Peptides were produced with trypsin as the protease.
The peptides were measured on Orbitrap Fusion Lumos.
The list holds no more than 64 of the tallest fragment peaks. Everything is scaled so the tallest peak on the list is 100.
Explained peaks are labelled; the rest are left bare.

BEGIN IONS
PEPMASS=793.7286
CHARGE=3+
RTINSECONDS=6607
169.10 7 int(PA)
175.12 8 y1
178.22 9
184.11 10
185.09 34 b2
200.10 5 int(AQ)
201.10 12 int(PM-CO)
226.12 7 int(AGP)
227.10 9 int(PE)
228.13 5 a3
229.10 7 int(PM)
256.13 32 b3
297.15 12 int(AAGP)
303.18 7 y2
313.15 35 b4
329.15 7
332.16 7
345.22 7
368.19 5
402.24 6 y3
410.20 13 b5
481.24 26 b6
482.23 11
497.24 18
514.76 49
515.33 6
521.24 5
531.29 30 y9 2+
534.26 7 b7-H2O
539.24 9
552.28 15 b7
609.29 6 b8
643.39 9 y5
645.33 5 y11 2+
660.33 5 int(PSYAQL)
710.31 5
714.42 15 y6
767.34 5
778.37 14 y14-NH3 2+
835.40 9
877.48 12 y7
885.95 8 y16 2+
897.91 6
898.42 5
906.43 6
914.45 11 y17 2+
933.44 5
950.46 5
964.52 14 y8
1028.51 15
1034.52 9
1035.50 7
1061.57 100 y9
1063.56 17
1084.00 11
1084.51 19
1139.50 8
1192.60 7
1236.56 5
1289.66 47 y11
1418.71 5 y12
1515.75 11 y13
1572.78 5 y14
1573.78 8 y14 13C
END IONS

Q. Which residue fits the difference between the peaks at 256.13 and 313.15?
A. The interval measures 57.02 and matches glycine (G), residue mass 57.02.

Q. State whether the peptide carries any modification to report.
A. Yes, the peptide bears acetylation on the N-terminus.

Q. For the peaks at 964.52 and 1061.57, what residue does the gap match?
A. The separation is 97.05, consistent with proline (P) at residue mass 97.05.

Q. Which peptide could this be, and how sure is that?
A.
- [+42.0106]-AAAGPAAGPTGPEPMPSYAQLVQR (secure)

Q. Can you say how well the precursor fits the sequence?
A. -2.1 ppm, based on a calculated m/z of 793.7302.

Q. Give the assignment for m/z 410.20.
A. Identity of m/z 410.20: b5 - the first 5 residues (AAAGP), charge 1+.

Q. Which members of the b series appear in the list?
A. b2, b3, b4, b5, b6, b7 and b8.

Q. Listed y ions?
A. y1, y2, y3, y5, y6, y7, y8, y9, y11, y12, y13, y14, y16 and y17.